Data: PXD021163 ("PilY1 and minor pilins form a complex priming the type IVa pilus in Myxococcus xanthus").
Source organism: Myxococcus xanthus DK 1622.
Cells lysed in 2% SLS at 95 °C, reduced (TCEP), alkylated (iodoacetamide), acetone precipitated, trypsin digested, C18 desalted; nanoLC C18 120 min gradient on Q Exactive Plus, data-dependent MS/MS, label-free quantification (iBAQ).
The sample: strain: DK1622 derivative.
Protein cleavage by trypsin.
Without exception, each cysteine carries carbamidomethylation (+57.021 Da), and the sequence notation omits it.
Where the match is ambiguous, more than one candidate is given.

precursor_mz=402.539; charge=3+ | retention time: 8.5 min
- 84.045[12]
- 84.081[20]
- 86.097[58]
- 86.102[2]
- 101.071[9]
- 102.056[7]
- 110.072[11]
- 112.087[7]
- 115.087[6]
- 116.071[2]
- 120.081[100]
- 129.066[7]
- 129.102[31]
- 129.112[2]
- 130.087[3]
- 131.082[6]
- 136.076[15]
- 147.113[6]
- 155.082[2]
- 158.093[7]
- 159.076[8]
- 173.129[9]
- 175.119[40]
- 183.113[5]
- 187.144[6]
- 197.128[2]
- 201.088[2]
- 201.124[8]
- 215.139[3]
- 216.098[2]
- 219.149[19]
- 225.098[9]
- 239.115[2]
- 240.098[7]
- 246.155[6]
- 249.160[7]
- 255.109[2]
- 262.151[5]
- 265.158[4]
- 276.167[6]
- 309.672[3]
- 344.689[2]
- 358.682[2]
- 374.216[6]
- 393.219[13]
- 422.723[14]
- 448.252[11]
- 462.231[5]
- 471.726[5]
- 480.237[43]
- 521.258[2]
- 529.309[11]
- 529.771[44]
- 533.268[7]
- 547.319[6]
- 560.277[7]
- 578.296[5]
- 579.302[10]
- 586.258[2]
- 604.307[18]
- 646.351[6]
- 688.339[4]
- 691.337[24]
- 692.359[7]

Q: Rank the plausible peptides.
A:
- FVDRGAGEQAR (confidence 99%)

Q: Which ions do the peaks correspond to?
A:
immonium E-H2O	84.045
immonium Q	101.071
immonium E	102.056
immonium R-NH3	112.087
immonium F	120.081
internal GA	129.066
y1-NH3	158.093
y1	175.119
a2	219.149
y2	246.155
y3	374.216
y8 2+	422.723
b9-H2O 2+	471.726
y9 2+	480.237
y10-NH3 2+	521.258
y10 2+	529.771
y5	560.277
y7	688.339

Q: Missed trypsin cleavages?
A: 1, on the C-terminal side of R4.

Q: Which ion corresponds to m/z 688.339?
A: You are looking at y7 at m/z 688.339, which corresponds to the last 7 residues (GAGEQAR), charge 1+.

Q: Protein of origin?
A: AsmA family protein (MXAN_0182, Q1DFV8), residues 180 to 190.

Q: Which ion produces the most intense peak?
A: You are looking at immonium F at m/z 120.081, which corresponds to the immonium ion of phenylalanine.